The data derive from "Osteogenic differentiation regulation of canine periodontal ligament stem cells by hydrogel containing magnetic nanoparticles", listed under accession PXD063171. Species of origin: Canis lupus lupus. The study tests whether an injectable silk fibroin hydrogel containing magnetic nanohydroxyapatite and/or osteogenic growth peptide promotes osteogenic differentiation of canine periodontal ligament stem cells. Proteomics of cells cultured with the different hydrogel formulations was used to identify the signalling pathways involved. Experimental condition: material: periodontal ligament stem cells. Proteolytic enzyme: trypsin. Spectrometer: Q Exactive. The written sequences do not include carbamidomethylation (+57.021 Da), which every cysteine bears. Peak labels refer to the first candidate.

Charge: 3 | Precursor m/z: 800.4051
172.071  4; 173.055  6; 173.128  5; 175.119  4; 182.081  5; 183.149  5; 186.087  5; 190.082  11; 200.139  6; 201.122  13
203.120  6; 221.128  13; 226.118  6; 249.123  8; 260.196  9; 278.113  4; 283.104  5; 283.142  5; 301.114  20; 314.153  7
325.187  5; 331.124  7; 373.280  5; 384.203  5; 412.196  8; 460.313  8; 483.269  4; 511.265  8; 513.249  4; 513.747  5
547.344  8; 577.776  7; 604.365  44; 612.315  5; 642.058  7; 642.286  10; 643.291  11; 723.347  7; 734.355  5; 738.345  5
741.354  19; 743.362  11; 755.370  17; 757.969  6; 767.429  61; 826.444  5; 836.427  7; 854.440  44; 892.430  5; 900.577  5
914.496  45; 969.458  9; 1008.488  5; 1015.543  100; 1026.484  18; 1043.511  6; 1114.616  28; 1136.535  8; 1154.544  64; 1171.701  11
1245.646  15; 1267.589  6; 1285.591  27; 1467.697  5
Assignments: 173.055 is internal N(+0.98)G, 173.128 is internal VT-28, 186.087 is internal GQ, 201.122 is internal VT, 221.128 is internal TF-28, 226.118 is internal PGA, 249.123 is internal TF, 260.196 is y(2), 301.114 is internal N(+0.98)GQ, 325.187 is b(4), 373.280 is y(3), 412.196 is internal PGAW, 460.313 is y(4), 483.269 is a(5), 511.265 is b(5), 547.344 is y(5), 604.365 is y(6), 612.315 is b(6), 642.286 is internal PGAWTE, 723.347 is b(7)-18, 741.354 is b(7), 767.429 is y(7), 826.444 is a(8), 836.427 is b(8)-18, 854.440 is b(8), 914.496 is y(8), 969.458 is b(9), 1015.543 is y(9), 1026.484 is b(10), 1114.616 is y(10), 1136.535 is b(11)-18, 1154.544 is b(11), 1245.646 is y(11), 1285.591 is b(12), 1467.697 is b(14)-18
Peptide: VPGAWTEIN(+0.98)GQMVTFYGSSLLK
Conf.: 80%
Competing matches: PVGAWTEIN(+0.98)GQMVTFYGSSLLK (confidence 15%)
The peaks leave doubt about the order of one residue pair.